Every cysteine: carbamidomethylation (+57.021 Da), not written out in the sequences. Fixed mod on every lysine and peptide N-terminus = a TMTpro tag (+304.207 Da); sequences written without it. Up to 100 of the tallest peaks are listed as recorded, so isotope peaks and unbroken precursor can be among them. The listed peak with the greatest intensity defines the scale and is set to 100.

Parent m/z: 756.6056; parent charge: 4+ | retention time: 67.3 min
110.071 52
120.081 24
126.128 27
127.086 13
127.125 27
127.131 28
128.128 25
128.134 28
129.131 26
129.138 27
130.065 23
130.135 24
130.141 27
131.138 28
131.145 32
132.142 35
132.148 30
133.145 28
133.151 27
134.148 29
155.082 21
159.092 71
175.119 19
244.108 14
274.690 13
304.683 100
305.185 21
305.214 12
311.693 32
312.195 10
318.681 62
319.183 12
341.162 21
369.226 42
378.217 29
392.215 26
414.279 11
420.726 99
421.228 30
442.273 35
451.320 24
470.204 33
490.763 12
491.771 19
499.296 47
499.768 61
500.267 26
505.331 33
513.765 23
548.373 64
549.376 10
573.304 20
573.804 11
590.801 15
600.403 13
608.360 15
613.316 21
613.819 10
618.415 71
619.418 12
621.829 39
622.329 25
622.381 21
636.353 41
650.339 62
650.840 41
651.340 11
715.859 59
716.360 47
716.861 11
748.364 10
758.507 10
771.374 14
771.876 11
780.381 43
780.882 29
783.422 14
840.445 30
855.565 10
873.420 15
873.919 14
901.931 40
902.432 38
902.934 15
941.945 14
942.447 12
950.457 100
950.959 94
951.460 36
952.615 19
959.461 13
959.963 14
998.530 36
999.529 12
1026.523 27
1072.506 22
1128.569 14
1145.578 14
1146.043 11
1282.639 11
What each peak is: immonium H (110.07); immonium F (120.08); reporter ion (126.13); internal PG-28 (127.09); reporter ion (127.13); reporter ion (127.13); reporter ion (128.13); reporter ion (128.13); reporter ion (129.13); reporter ion (129.14); reporter ion (130.14); reporter ion (130.14); reporter ion (131.14); reporter ion (131.15); reporter ion (132.14); reporter ion (132.15); reporter ion (133.15); reporter ion (133.15); reporter ion (134.15); internal PG (155.08); immonium W (159.09); y1 (175.12); internal GW (244.11); whole tag (305.21); y5^2 (311.69); y5^2+i (312.20); b3^2 (318.68); b3^2+i (319.18); internal GWP (341.16); y3 (369.23); b4^2 (392.22); a1 (414.28); b5^2 (420.73); b5^2+i (421.23); b1 (442.27); internal PGWE (470.20); b2 (499.30); b6^2 (513.77); y10-98^2 (573.30); y10-98^2+i (573.80); b8^2 (590.80); a3 (608.36); y11-98^2 (621.83); y11-98^2+i (622.33); y5 (622.38); b3 (636.35); y12-98^2 (650.34); y12-98^2+i (650.84); y12-98^2+2i (651.34); y13-98^2 (715.86); y13-98^2+i (716.36); y13-98^2+2i (716.86); b10^2 (748.36); y14-98^2 (780.38); y14-98^2+i (780.88); b4 (783.42); b5 (840.45); y15-98^2 (873.42); y15-98^2+i (873.92); y16-98^2 (901.93); y16-98^2+i (902.43); y16-98^2+2i (902.93); y17-98^2 (950.46); y17-98^2+i (950.96); y17-98^2+2i (951.46); a6 (998.53); a6+i (999.53); b6 (1026.52)
Potential peptides:
1) HGHFGWPGWEMGPPGNWS[+79.9663]PRPPR (prob. 99%)
PTMs: phosphorylation on S18; Calculated monoisotopic mass: 3022.3924 Da; Mass error: +0.3 ppm; Bond coverage: 11 of 22; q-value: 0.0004; Source protein: Sequestosome-1 (SQSTM1, Q13501); Organism: Homo sapiens; Observed mass: 3022.393 Da

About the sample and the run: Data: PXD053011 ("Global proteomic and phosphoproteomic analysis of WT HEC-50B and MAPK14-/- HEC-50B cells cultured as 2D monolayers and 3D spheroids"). The sample is from Homo sapiens. The sample: strain: HEC-50B; material: cells; time: 12 days culture; extract: phosphopeptides (Fe-NTA enrichment); mixed conditions: wild type and MAPK14 knockout, 2D monolayer and 3D spheroid; fraction: 2. The digest was prepared with trypsin. MS2 spectra: HCD, acquired on Orbitrap Exploris 480.